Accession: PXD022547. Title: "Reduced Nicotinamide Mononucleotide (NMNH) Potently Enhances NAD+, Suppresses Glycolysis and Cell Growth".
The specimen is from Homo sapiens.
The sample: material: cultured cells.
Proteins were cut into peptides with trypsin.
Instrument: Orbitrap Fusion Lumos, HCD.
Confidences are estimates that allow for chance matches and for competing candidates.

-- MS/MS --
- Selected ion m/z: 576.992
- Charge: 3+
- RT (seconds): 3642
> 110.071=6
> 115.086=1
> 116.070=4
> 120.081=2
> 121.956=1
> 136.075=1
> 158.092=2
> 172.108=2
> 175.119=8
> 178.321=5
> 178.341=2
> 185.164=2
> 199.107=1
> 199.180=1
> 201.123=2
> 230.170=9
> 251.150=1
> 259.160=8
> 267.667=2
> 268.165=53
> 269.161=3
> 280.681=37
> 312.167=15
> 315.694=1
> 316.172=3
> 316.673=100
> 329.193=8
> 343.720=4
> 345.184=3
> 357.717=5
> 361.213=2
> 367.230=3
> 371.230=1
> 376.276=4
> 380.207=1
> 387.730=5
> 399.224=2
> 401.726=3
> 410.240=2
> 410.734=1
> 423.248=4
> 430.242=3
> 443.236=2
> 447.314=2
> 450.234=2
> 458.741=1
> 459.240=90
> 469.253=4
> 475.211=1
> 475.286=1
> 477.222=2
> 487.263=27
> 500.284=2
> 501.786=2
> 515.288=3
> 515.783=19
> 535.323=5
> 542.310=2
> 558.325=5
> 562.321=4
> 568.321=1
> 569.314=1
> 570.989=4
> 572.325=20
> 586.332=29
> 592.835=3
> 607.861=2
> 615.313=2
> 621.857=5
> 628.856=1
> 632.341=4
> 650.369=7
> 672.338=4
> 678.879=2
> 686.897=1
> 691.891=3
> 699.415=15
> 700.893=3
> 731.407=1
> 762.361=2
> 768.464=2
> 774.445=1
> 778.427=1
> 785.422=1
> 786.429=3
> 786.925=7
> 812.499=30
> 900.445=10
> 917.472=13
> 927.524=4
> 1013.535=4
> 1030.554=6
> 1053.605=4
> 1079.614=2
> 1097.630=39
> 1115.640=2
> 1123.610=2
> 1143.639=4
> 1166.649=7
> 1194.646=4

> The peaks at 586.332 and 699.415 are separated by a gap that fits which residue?
Subtraction gives 113.083, which matches the residue mass of leucine or isoleucine (L/I) (113.084).

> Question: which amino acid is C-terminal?
Arginine (R)

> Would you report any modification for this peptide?
Yes. Modification list: a TMT 6/10/11-plex tag on the N-terminus and deamidation on N3.

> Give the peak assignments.
316.67 [b3^2], 459.24 [b6^2], 1097.63 [y11], 812.50 [y8], 586.33 [y6], 487.26 [y5], 572.33 [b8^2], 515.78 [b7^2], 312.17 [y3-NH3], 699.42 [y7], 917.47 [b6], 900.45 [b6-NH3], 230.17 [intact tag], 329.19 [y3], 259.16 [b2^2], 175.12 [y1], 650.37 [b10^2], 1030.55 [b7], 621.86 [b9^2], 1143.64 [b8], 1194.65 [y12-H2O], 570.99 [p-H2O^3], 469.25 [y5-H2O], 672.34 [b4-NH3], 632.34 [b3], 927.52 [y9], 1013.54 [b7-NH3], 345.18 [b4^2], 401.73 [b5^2], 430.24 [y4], 700.89 [b11^2], 691.89 [b11-H2O^2], 1079.61 [y11-H2O], 615.31 [b3-NH3], 158.09 [y1-NH3], 450.23 [b6-H2O^2], 500.28 [b2-NH3], 1115.64 [a8], 361.21 [b1], 399.22 [internal-GIDI], 785.42 [b5-NH3], 568.32 [y6-H2O], 199.11 [internal-TP], 371.23 [internal-LVGT]

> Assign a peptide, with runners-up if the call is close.
#1 [+229.1629]-MRN[+0.9840]GIDILVGTPGR (almost certain)

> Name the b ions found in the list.
b1, b2, b3, b4, b5, b6, b7, b8, b9, b10 and b11.